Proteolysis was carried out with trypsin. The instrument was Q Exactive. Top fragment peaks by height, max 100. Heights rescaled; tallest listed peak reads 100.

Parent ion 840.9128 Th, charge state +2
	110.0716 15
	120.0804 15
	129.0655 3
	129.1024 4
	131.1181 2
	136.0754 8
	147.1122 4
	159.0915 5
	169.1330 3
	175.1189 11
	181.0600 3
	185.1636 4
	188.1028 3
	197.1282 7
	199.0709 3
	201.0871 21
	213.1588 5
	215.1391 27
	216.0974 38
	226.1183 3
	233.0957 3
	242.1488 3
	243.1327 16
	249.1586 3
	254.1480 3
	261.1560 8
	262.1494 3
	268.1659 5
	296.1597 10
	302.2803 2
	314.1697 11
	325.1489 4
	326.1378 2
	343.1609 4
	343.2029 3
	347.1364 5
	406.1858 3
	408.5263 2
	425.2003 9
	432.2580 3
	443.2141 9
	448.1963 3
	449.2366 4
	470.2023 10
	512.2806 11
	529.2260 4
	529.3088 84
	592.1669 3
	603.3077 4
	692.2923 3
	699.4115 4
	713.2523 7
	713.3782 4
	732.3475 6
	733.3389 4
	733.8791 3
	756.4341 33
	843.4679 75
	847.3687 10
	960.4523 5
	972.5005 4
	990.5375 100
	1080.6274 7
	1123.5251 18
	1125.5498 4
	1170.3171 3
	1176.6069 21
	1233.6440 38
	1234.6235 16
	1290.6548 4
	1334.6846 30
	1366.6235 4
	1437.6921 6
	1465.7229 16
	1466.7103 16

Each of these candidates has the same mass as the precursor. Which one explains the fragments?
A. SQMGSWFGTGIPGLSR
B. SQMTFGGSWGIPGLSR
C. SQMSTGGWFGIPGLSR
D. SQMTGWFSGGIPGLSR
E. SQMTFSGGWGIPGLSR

The answer is SQMTGWFSGGIPGLSR, option D. Number of matched b and y ions: 9 for A, 10 for B, 9 for C, 14 for D and 10 for E.

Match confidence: 0.99
Explained peaks: 175.1189 y1 +R, 262.1494 y2 +S, 432.2580 y4 +GL, 529.3088 y5 +P, 699.4115 y7 +GI, 756.4341 y8 +G, 843.4679 y9 +S, 990.5375 y10 +F, 1176.6069 y11 +W, 1233.6440 y12 +G, 1334.6846 y13 +T, 1465.7229 y14 +M, 216.0974 b2 +SQ, 347.1364 b3 +M, 512.2806 y5-NH3, 199.0709 b2-NH3, 188.1028 a2, 233.0957 internal MT, 268.1659 internal GIP, 120.0804 Imm-F, 159.0915 Imm-W